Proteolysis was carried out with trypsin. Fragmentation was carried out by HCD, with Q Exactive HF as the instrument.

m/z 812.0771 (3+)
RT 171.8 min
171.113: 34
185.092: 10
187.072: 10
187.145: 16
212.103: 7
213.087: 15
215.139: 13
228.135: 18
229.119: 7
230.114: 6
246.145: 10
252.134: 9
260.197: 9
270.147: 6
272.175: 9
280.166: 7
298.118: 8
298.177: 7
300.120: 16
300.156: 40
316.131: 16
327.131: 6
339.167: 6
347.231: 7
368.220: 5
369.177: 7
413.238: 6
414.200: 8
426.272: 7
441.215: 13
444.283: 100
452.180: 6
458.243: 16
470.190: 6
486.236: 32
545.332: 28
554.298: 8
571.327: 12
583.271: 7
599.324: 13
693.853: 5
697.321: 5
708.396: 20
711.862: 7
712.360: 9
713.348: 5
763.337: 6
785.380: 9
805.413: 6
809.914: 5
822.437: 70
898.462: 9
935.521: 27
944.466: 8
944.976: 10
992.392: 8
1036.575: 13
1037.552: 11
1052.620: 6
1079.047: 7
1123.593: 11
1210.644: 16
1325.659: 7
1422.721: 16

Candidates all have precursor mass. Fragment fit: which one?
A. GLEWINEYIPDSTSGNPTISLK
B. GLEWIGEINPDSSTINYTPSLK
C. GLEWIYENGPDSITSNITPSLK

Option B, GLEWIGEINPDSSTINYTPSLK. Matched ions (b and y): 7 for A, 19 for B and 8 for C.

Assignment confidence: 99%
Peaks accounted for:
260.197: y_2
347.231: y_3
444.283: y_4
545.332: y_5
708.396: y_6
822.437: y_7
935.521: y_8
1036.575: y_9
1123.593: y_10
1210.644: y_11
1325.659: y_12
1422.721: y_13
711.862: y_13++
712.360: y_19+++
171.113: b_2
300.156: b_3
486.236: b_4
599.324: b_5
785.380: b_7
898.462: b_8
426.272: y_4-H2O
805.413: y_7-NH3
458.243: a_4
571.327: a_5
185.092: internal PS
187.072: internal GE
187.145: internal TI-CO
212.103: internal NP
213.087: internal PD
215.139: internal TI
228.135: internal IN
280.166: internal PSL-H2O
298.118: internal EW-H2O
298.177: internal PSL
300.120: internal PDS
316.131: internal EW
327.131: internal NPD
413.238: internal IGEI
414.200: internal GEIN